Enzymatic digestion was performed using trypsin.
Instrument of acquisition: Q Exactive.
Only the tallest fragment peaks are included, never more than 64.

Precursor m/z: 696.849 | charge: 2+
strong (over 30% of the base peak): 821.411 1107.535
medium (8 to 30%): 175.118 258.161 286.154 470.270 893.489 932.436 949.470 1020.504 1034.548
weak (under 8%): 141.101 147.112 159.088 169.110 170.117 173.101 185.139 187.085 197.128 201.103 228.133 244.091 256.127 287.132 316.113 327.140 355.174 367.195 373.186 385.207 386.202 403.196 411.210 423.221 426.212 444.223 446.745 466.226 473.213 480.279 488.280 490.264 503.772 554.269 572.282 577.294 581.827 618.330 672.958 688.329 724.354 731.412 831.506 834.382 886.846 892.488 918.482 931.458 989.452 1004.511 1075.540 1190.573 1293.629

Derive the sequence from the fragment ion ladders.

The precursor appears at m/z 696.849 with charge 2+; its neutral mass is 1391.683 Da.

The y series is read from the C-terminus and starts from water plus a proton (19.018):
y1 175.118: +156.100 = R
y? 490.264: +315.146 = a gap (residues unknown)
y? 577.294: +87.030 = S
y? 724.354: +147.060 = F
y? 821.411: +97.057 = P
y? 949.470: +128.059 = Q
y? 1020.504: +71.034 = A
y? 1107.535: +87.031 = S
y? 1293.629: +186.094 = W
The gap from the last y ion to the whole peptide (MH+) is 99.06, which corresponds to V

The b series goes from the N-terminus, and its starting value is a proton (1.007):
b2 286.154: +285.147 = a gap (could be E + R, or V + W, in either order)
b3 373.186: +87.032 = S
b4 444.223: +71.037 = A
b5 572.282: +128.059 = Q

From these steps alone: VWSAQPFS[315.146]R.

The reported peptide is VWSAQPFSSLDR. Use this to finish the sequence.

315.146 Da is SLD, whose residues add up to 315.143.
The peptide's calculated mass is 1391.683 Da.

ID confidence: firm, 99%
Matched peaks: y1 175.118 | y4 490.264 | y5 577.294 | y6 724.354 | y7 821.411 | y7++ 411.210 | y8 949.470 | y9 1020.504 | y10 1107.535 | y10++ 554.269 | y11 1293.629 | b2 286.154 | b3 373.186 | b4 444.223 | b5 572.282 | y3-NH3 386.202 | y8-H2O 931.458 | y8-NH3 932.436 | b3-H2O 355.174 | b4-H2O 426.212 | a2 258.161 | precursor-NH3++ 688.329 | int. SAQ 287.132 | int. WSAQ 473.213